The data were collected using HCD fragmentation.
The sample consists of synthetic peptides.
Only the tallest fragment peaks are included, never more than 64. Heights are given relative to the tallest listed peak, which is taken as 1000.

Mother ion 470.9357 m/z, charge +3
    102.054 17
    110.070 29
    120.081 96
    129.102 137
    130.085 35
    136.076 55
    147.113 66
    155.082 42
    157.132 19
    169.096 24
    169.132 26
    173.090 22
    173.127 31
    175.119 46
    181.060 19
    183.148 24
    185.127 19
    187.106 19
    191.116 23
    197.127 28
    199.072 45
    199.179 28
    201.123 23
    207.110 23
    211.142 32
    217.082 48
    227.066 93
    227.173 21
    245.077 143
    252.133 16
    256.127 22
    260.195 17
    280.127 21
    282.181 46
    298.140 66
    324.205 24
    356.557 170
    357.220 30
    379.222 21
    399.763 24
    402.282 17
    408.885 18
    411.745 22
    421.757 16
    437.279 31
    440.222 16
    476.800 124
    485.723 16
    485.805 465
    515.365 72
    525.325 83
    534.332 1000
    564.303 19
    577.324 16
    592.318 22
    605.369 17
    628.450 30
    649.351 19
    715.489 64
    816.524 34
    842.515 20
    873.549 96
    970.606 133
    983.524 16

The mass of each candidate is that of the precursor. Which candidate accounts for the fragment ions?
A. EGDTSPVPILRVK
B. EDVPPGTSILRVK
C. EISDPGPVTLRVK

B - EDVPPGTSILRVK. Matched fragment ions of the b and y series: 4 for A, 11 for B and 4 for C.

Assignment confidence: 0.99
Fragment annotation: a1 = 102.054 | y1-H2O = 129.102 | y1-NH3 = 130.085 | y1 = 147.113 | int. PG = 155.082 | int. VP-CO = 169.132 | int. SI-CO = 173.127 | int. VP = 197.127 | int. IL-CO = 199.179 | int. SI = 201.123 | a2 = 217.082 | b2-H2O = 227.066 | int. IL = 227.173 | b2 = 245.077 | int. PPG = 252.133 | int. PGT = 256.127 | y10+++ = 356.557 | y7-H2O++ = 399.763 | y3 = 402.282 | y8++ = 437.279 | y9-H2O++ = 476.800 | y9++ = 485.805 | y4 = 515.365 | y10-H2O++ = 525.325 | y10++ = 534.332 | y5 = 628.450 | y7 = 816.524 | y8 = 873.549 | y9 = 970.606